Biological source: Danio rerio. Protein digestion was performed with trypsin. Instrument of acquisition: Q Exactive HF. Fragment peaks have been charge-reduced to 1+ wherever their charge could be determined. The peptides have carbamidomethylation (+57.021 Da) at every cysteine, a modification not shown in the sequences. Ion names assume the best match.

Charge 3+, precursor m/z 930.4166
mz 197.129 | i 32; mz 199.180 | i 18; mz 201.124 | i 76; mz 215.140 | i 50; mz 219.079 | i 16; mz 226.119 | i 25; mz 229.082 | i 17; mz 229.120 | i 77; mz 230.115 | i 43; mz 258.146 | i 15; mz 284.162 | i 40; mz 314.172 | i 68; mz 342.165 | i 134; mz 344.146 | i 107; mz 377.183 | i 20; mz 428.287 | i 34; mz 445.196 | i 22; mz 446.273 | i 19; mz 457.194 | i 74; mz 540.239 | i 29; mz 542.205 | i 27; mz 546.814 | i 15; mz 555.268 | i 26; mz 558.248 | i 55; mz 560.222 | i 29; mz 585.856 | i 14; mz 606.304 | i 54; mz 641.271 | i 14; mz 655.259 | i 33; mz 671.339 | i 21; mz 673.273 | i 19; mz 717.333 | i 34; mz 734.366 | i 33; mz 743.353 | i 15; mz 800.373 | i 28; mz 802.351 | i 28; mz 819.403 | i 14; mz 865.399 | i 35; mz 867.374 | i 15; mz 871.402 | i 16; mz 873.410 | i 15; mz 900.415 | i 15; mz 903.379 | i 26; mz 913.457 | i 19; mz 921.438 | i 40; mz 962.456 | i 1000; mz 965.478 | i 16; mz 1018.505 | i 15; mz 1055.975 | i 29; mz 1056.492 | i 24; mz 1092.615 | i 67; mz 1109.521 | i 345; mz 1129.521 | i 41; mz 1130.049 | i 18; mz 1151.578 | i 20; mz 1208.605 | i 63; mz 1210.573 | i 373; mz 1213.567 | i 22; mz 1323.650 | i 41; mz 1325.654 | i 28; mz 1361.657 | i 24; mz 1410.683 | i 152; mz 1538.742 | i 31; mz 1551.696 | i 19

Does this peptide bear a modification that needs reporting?
Yes, report acetylation on the N-terminus.

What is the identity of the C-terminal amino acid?
The residue is arginine (R).

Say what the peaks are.
y4 446.27, y5 +C 606.30, y6 +Q 734.37, y7 +M 865.40, y8 +P 962.46, y9 +F 1109.52, y9²⁺ 555.27, y10 +T 1210.57, y11 +L 1323.65, y12 +S 1410.68, y14 +GA 1538.74, b2 +(+42.01)-AD 229.08, b3 +L 342.17, b4 +D 457.19, b5 +T 558.25, b6 +D 673.27, y6-NH3 717.33, b5-H2O 540.24, b6-H2O 655.26, b8-H2O 903.38, a3 314.17, int LT-H2O 197.13, int SL 201.12, int LT 215.14, int DL 229.12, int DLD 344.15, int DLDT 445.20

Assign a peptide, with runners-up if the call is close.
(+42.01)-ADLDTDFTSGDAGASLTFPMQCSALR 0.99